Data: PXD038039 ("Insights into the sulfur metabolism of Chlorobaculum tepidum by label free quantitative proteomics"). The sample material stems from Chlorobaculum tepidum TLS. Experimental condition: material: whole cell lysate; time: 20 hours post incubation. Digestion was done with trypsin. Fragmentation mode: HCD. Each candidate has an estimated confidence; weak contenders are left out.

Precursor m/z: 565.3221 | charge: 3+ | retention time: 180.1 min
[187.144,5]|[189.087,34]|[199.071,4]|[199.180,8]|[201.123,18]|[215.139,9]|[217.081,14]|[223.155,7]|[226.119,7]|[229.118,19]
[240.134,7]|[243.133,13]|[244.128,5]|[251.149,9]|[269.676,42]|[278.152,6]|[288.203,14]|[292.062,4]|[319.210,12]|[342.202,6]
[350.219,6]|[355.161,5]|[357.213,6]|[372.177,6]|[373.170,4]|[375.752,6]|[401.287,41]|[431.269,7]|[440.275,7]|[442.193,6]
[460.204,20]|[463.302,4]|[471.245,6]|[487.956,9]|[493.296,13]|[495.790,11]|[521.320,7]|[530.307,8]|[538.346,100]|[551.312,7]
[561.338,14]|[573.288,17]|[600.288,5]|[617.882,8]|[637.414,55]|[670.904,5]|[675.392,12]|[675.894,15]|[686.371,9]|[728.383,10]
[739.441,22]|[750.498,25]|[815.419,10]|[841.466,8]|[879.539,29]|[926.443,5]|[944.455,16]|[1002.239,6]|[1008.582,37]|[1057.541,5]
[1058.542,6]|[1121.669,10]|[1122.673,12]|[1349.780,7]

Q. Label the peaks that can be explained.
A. 288.203 y2; 401.287 y3; 538.346 y4; 269.676 y4^2; 637.414 y5; 319.210 y5^2; 750.498 y6; 375.752 y6^2; 879.539 y7; 440.275 y7^2; 1008.582 y8; 1121.669 y9; 561.338 y9^2; 617.882 y10^2; 1349.780 y11; 675.392 y11^2; 739.441 y12^2; 493.296 y12^3; 217.081 b2; 460.204 b4; 573.288 b5; 686.371 b6; 815.419 b7; 944.455 b8; 1057.541 b9; 521.320 y4-NH3; 431.269 y7-H2O^2; 495.790 y8-H2O^2; 199.071 b2-H2O; 442.193 b4-H2O; 926.443 b8-H2O; 189.087 a2; 201.123 internal DL-CO; 215.139 internal LE-CO; 223.155 internal HI-CO; 229.118 internal DL; 243.133 internal LE; 244.128 internal KD; 251.149 internal HI; 342.202 internal DLL; 350.219 internal LVH; 355.161 internal EKD-H2O; 357.213 internal KDL; 372.177 internal LEE; 373.170 internal EKD; 463.302 internal LVHI; 471.245 internal DLLE; 675.894 y11^2 13C; 1058.542 b9 13C; 1122.673 y9 13C

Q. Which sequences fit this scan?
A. SEKDLLEELVHIIR, probability 99%